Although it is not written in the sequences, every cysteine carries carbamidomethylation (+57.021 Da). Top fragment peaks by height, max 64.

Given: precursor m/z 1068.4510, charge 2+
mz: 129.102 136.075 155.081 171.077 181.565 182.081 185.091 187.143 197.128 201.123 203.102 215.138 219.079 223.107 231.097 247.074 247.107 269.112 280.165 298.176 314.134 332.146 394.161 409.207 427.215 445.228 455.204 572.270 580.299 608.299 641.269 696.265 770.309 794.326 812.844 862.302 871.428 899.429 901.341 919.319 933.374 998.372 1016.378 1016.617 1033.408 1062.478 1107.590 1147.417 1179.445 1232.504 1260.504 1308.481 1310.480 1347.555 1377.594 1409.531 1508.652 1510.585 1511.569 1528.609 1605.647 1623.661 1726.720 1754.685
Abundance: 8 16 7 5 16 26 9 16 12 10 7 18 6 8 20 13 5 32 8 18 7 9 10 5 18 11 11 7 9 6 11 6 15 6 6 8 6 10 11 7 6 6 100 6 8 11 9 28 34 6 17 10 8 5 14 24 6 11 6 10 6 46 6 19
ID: LTTEYPGHYGEEMDMISY - firm, 99%
Formula: C94H134N20O33S2 | Mass error: +0.5 ppm | Backbone bonds with an ion: 10 of 17 | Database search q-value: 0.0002 | Source protein: Dermatopontin (DPT, Q07507) | Neutral mass: 2134.887 Da
Fragment assignments: {"136.075": "imm(Y)", "182.081": "y1", "187.143": "a2", "197.128": "b2-H2O", "215.138": "b2", "269.112": "y2", "298.176": "b3-H2O", "314.134": "int. TTE-H2O", "332.146": "int. TTE", "394.161": "int. TEY", "427.215": "b4-H2O", "445.228": "b4", "455.204": "int. YPGH", "580.299": "a5", "608.299": "b5", "641.269": "int. PGHYGE", "871.428": "a8", "899.429": "b8", "1062.478": "b9", "1377.594": "b12", "1510.585": "y13-H2O", "1528.609": "y13", "1605.647": "b14-H2O", "1623.661": "b14", "1754.685": "b15"}

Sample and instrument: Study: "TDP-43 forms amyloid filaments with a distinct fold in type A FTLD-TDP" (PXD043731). Sample origin: Homo sapiens. The study determines cryo-EM structures of assembled TDP-43 filaments from prefrontal cortex of individuals with type A FTLD-TDP. Mass spectrometry of the sarkosyl-insoluble, pronase-treated filament fraction was used to identify post-translational modifications of assembled TDP-43. The two runs are STAGE-tip fractions of chymotryptic digests; there is no control group. Peptides were produced with chymotrypsin as the protease. The peptide ions were fragmented by HCD; the mass spectrometer was Orbitrap Eclipse.